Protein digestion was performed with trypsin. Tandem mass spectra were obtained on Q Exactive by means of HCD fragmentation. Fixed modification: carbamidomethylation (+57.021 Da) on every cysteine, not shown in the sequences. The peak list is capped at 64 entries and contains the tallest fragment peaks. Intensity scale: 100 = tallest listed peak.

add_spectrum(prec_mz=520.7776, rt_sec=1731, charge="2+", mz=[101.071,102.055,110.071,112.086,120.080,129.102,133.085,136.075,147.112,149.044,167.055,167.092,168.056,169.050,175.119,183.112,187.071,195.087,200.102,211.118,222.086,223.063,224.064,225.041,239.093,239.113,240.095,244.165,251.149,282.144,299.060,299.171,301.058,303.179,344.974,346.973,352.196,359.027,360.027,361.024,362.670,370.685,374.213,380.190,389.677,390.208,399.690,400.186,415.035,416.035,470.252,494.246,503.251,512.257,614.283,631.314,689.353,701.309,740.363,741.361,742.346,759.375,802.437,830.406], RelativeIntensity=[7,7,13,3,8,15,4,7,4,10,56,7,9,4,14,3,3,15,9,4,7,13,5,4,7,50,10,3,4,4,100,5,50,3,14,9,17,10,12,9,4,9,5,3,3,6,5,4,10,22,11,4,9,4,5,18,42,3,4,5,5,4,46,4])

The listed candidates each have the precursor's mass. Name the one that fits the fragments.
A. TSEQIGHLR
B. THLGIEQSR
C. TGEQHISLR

B
The number of matched b and y ions is 2 for A, 7 for B and 2 for C.

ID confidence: 98%
Identified fragments:
101.071 Imm-Q
102.055 Imm-E
110.071 Imm-H
112.086 Imm-R-NH3
175.119 y1+
211.118 a2+
239.113 b2+
352.196 b3+
390.208 y3+
470.252 y8++
512.257 precursor-NH3++
689.353 y6+
802.437 y7+